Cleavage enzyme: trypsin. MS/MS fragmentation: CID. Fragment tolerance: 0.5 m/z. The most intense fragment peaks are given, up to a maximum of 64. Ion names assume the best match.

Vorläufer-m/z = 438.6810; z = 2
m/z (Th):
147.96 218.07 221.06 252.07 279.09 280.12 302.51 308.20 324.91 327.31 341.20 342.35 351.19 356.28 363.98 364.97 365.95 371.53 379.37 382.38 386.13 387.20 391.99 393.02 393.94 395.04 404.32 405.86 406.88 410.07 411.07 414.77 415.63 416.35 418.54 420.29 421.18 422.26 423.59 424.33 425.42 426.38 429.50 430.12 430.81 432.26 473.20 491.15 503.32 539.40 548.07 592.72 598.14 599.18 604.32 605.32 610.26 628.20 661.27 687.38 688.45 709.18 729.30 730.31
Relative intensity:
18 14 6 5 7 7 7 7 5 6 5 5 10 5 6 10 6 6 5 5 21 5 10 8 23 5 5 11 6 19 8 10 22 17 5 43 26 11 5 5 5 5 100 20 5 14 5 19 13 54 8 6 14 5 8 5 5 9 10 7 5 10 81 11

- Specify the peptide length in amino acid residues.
  7 amino acid residues.

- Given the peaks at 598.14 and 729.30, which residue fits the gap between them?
  Delta = 131.16; match: methionine (M) (residue mass 131.04).

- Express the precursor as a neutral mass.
  The neutral mass is 875.347 Da, from (m/z − 1.00728) × 2.

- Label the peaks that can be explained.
    147.96 y1 +E
  279.09 y2 +M
  393.94 y3 +D
  491.15 y4 +P
  628.20 y5 +H
  386.13 b3 +TFH
  598.14 b5 +PD
  729.30 b6 +M
  473.20 y4-H2O
  221.06 a2
  429.50 p-H2O^2
  387.20 b3 13C
  395.04 y3 13C
  599.18 b5 13C
  730.31 b6 13C

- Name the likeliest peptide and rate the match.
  {"TFHPDME": "secure, 98%"}

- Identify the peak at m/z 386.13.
  m/z 386.13 represents b3, namely the first 3 residues (TFH), charge 1+.